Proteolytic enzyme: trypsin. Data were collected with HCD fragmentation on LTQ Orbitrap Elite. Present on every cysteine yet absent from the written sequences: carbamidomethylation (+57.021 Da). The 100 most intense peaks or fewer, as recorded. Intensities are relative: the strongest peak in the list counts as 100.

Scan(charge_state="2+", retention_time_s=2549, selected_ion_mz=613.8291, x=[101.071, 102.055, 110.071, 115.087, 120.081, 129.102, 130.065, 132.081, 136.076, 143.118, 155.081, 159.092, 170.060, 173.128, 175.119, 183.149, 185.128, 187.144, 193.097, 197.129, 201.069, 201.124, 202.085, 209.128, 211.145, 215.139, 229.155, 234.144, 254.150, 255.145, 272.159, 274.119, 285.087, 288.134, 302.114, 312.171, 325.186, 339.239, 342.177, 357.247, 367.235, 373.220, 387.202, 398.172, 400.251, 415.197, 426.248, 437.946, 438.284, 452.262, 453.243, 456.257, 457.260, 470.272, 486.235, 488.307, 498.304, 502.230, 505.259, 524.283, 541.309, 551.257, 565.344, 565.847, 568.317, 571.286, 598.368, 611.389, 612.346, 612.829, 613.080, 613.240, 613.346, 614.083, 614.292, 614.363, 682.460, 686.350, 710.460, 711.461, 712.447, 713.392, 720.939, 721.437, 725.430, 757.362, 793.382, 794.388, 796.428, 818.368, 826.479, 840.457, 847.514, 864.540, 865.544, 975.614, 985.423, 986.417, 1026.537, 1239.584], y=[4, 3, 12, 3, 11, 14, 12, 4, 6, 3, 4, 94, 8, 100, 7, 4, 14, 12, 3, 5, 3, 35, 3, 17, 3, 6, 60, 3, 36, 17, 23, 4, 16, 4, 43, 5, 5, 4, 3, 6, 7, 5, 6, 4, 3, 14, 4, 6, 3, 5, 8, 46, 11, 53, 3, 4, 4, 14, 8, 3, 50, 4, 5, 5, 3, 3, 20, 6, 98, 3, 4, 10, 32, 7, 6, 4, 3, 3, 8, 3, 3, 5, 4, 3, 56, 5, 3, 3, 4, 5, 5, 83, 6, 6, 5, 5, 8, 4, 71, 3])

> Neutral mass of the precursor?
From (m/z − 1.00728) × 2 we get 1225.644 Da.

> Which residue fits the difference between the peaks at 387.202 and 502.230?
Measured gap 115.028 versus residue mass 115.027: a match to aspartate (D).

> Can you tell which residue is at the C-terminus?
Arginine (R).

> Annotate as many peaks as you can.
immonium W (159.092), a2 (173.128), y1 (175.119), int. LA (185.128), b2 (201.124), y2-NH3 (255.145), int. WD-CO (274.119), int. WD (302.114), y3 (373.220), b3 (387.202), int. IWD (415.197), y4-H2O (452.262), y4-NH3 (453.243), y4 (470.272), int. WDLA (486.235), b4 (502.230), y9-NH3^2 (505.259), y5-NH3 (524.283), y5 (541.309), b6 (686.350), y7 (725.430), y8 (840.457), y9 (1026.537)

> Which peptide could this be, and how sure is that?
  SIWDLAAPTPR (high)

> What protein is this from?
Transducin-like enhancer protein 1 (TLE1, Q04724), residues 555 to 565; number of other genes with the same peptide: 2.